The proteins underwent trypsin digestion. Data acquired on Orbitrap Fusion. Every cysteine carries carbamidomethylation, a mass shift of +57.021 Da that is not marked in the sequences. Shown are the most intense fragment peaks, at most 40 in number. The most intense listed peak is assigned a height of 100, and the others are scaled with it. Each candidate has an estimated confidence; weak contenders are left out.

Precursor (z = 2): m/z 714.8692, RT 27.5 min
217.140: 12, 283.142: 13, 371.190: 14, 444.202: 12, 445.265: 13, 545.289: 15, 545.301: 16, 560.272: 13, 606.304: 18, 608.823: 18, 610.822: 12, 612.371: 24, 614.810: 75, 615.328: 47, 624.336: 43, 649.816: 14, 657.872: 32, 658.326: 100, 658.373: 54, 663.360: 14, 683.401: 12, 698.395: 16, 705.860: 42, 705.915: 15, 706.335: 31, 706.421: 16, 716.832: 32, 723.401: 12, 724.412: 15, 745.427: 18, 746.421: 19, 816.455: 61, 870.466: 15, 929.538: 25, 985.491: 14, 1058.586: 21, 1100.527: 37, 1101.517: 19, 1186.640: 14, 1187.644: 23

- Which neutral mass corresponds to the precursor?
  1427.724 Da, which is the difference m/z − 1.00728 multiplied by 2.

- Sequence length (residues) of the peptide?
  12 residues long.

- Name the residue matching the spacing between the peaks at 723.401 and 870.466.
  A gap of 147.065 fits phenylalanine (F), residue mass 147.068.

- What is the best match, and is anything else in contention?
  ISKDDFVSQYVK (near certain, 99%)

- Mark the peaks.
  m/z 624.336: y5
m/z 723.401: y6
m/z 870.466: y7
m/z 985.491: y8
m/z 1100.527: y9
m/z 614.810: y10^2+
m/z 658.326: y11^2+
m/z 706.335: b6
m/z 606.304: y10-NH3^2+
m/z 649.816: y11-NH3^2+
m/z 705.860: prec-H2O^2+
Probable co-eluting peptide: IKQEIASIIEQR (2+), giving y4 545.301, b5 612.371, b6 683.401, y7 816.455, y8 929.538, y10 1186.640